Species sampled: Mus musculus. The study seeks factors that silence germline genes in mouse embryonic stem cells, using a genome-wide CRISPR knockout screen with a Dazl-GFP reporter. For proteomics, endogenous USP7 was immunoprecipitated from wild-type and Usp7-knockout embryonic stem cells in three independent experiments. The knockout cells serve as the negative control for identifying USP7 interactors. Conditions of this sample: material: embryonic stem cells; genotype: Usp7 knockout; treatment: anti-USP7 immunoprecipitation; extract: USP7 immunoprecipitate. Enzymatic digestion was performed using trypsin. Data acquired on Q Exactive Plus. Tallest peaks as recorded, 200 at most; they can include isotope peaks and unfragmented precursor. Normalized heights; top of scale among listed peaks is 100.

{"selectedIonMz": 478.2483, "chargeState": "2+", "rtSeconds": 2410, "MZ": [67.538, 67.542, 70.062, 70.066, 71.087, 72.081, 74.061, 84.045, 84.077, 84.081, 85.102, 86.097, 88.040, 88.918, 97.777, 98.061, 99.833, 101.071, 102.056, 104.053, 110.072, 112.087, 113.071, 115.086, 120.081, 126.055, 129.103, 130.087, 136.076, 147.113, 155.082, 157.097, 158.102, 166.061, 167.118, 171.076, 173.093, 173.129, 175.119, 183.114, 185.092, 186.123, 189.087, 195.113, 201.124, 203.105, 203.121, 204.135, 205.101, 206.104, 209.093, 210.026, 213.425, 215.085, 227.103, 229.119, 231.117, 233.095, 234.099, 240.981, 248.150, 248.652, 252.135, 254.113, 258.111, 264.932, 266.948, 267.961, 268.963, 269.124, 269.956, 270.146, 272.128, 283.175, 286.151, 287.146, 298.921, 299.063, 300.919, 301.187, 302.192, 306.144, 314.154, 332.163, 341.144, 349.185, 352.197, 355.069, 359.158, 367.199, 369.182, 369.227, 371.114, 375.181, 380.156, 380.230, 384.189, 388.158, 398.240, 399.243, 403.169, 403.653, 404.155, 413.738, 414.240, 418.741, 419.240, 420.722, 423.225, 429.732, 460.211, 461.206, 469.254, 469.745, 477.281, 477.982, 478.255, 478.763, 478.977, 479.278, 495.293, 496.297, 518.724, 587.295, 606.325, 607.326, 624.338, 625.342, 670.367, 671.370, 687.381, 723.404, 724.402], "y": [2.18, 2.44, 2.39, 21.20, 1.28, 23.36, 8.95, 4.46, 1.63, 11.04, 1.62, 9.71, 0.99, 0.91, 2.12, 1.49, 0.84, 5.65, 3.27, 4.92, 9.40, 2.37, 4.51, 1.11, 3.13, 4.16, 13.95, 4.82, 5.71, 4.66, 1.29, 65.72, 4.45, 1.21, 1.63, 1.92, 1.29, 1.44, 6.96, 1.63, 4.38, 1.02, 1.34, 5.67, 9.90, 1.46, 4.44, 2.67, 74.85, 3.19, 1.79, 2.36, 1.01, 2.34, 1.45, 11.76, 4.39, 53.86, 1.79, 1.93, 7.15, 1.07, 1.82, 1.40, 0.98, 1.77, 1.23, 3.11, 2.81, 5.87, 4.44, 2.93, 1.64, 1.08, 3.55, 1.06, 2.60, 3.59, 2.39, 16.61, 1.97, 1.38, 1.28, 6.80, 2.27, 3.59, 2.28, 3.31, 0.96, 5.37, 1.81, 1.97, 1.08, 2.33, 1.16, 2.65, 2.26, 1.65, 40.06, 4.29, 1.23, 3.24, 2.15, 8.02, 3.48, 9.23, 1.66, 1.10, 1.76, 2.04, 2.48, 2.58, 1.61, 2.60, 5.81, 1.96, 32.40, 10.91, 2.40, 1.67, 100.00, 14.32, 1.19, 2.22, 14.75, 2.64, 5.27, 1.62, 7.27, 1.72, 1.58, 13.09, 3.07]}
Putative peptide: TMVEPPPGK, probability 99%
Molecular formula: C42H70N10O13S
Share of listed intensity explained: 61%
Bonds covered: 7 of 8
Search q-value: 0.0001
Observed mass: 954.482 Da
Order not fixed by the main ion series: T1-M2
Ion assignments: 147.113: y1 +K | 204.135: y2 +G | 301.187: y3 +P | 398.240: y4 +P | 495.293: y5 +P | 248.150: y5 2+ | 624.338: y6 +E | 723.404: y7 +V | 233.095: b2 +TM | 332.163: b3 +V | 461.206: b4 +E | 129.103: y1-H2O | 130.087: y1-NH3 | 186.123: y2-H2O | 283.175: y3-H2O | 380.230: y4-H2O | 606.325: y6-H2O | 215.085: b2-H2O | 314.154: b3-H2O | 74.061: a1 | 205.101: a2 | 155.082: internal PG | 167.118: internal PP-CO | 195.113: internal PP | 201.124: internal VE-CO | 203.121: internal MV-CO | 209.093: internal EP-H2O | 227.103: internal EP | 229.119: internal VE | 231.117: internal MV | 252.135: internal PPG | 349.185: internal PPPG | 423.225: internal VEPP | 70.066: P immonium | 72.081: V immonium | 84.045: E-H2O immonium | 84.081: K-NH3 immonium | 102.056: E immonium | 104.053: M immonium | 206.104: a2 M+1 | 234.099: b2 M+1 | 248.652: y5 2+ M+1 | 302.192: y3 M+1 | 399.243: y4 M+1 | 496.297: y5 M+1 | 607.326: y6-H2O M+1 | 625.342: y6 M+1 | 724.402: y7 M+1